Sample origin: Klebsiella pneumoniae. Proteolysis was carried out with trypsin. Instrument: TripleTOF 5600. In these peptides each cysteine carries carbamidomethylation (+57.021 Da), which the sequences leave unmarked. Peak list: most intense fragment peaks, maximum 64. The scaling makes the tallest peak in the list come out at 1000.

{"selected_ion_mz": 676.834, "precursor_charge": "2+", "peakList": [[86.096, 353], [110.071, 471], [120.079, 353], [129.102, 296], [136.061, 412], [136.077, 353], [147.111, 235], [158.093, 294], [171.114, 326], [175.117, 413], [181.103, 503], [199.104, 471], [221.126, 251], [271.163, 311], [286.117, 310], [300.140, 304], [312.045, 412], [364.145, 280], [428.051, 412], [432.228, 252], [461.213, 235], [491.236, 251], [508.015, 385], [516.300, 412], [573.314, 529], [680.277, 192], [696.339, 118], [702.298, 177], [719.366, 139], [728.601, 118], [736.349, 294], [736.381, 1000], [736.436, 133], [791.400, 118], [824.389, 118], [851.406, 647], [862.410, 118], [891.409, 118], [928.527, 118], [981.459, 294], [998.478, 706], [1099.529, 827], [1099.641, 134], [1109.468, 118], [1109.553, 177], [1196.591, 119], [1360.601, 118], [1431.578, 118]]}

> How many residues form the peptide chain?
It contains 12 residues.

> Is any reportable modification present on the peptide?
Negative.

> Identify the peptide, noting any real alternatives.
GVPTFDYGNNIR
Estimated confidence: secure, 99%
Alternative assignments: none close

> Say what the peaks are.
175.117 (y1+) | 516.300 (y4+) | 573.314 (y5+) | 736.381 (y6+) | 851.406 (y7+) | 998.478 (y8+) | 1099.529 (y9+) | 1196.591 (y10+) | 158.093 (y1-NH3+) | 719.366 (y6-NH3+) | 981.459 (y8-NH3+) | 491.236 (y8-NH3++) | 129.102 (a2+) | 286.117 (int. GNN) | 86.096 (imm(L/I)) | 120.079 (imm(F)) | 136.077 (imm(Y))

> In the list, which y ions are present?
y1, y4, y5, y6, y7, y8, y9 and y10.

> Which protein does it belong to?
Urocanate hydratase (hutU, A6T6L0), residues 316 to 327.

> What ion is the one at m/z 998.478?
At m/z 998.478: y8+, corresponding to the last 8 residues (FDYGNNIR), charge 1+.